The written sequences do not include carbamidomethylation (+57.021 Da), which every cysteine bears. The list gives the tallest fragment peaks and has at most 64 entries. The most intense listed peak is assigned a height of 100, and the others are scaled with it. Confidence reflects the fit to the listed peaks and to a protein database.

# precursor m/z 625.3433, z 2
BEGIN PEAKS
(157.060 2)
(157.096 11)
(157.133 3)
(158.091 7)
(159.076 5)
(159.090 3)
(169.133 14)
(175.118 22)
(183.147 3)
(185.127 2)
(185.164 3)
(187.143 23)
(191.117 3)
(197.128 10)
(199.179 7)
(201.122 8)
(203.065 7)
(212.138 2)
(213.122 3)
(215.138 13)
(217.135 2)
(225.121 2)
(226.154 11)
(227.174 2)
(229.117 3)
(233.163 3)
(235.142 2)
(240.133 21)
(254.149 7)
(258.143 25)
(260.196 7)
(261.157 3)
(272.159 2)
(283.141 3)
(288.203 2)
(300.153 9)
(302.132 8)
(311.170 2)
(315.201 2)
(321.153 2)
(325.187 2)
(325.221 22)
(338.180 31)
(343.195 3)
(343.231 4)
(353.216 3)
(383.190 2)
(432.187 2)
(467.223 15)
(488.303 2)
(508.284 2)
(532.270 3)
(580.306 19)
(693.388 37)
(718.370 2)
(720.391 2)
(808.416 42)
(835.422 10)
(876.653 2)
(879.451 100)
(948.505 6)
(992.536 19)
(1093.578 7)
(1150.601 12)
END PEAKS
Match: VGTIADLIEYR, very high
Elemental formula: C56H92N14O18 | Mass error: +0.5 ppm | Matched intensity: 76% | Bond coverage: 10 of 10 | Neutral mass: 1248.672 Da
Annotated peaks:
y7: 879.451
y6: 808.416
y5: 693.388
y2: 338.180
b3: 258.143
internal-TI-CO: 187.143
y1: 175.118
b3-H2O: 240.133
y4: 580.306
y8: 992.536
y3: 467.223
internal-TI: 215.138
y10: 1150.601
b2: 157.096
internal-TI-H2O: 197.128
internal-IAD: 300.153
internal-DL-CO: 201.122
y1-NH3: 158.091
internal-LI-CO: 199.179
internal-GTI-H2O: 254.149
y9: 1093.578
internal-GT: 159.076
internal-DL: 229.117
b4-H2O: 353.216
internal-IA-CO: 157.133
internal-GTIA: 343.195
internal-GTI: 272.159
y2-NH3: 321.153
internal-IA: 185.127
internal-LI: 227.174

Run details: Enzymatic digestion was performed using trypsin. MS instrument: Q Exactive.